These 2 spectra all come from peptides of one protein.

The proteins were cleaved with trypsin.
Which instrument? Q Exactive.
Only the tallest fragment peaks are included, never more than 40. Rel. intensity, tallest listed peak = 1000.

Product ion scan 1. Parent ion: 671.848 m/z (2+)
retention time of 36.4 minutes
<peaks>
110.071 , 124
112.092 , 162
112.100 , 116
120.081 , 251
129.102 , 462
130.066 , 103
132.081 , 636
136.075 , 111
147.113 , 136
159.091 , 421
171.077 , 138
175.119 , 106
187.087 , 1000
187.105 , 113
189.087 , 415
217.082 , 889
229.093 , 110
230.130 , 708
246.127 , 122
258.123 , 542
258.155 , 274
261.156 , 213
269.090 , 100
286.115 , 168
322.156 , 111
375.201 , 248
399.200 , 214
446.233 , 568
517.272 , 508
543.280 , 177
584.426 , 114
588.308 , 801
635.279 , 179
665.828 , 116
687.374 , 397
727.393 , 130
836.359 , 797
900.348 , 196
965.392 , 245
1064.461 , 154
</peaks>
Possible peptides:
  AWNGNLVAAANNK (0.99)
Peaks accounted for: 588.308 y6+, 230.130 a2+, 446.233 y4+, 258.123 b2+, 517.272 y5+, 129.102 y1-H2O+, 159.091 imm W, 687.374 y7+, 375.201 y3+, 399.200 int(NGNL), 261.156 y2+, 543.280 y11++, 286.115 int(NGN), 147.113 y1+

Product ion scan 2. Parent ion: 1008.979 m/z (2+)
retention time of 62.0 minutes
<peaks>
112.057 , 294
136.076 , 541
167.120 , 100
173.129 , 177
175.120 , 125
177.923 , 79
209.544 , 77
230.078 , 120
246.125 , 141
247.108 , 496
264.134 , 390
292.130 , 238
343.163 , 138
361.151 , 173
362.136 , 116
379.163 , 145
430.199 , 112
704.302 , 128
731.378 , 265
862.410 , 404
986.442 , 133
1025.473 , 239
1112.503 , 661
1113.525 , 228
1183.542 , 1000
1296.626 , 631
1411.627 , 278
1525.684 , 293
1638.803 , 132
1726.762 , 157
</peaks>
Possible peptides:
  QYSLNDLASYMTNNNIR (0.99)
Peaks accounted for: 1183.542 y10+, 1112.503 y9+, 1296.626 y11+, 136.076 imm Y, 862.410 y7+, 264.134 a2+, 1525.684 y13+, 1411.627 y12+, 731.378 y6+, 1025.473 y8+, 292.130 b2+, 361.151 b3-H2O+, 379.163 b3+, 1638.803 y14+, 704.302 b6-NH3+, 175.120 y1+, 362.136 b3-NH3+

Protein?
NHL repeat-containing protein (TPE_1926, S5ZVR2, Treponema pedis).

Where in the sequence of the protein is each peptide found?
AWNGNLVAAANNK (344-356), QYSLNDLASYMTNNNIR (583-599).

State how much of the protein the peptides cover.
30 of the 690 residues, or 4%.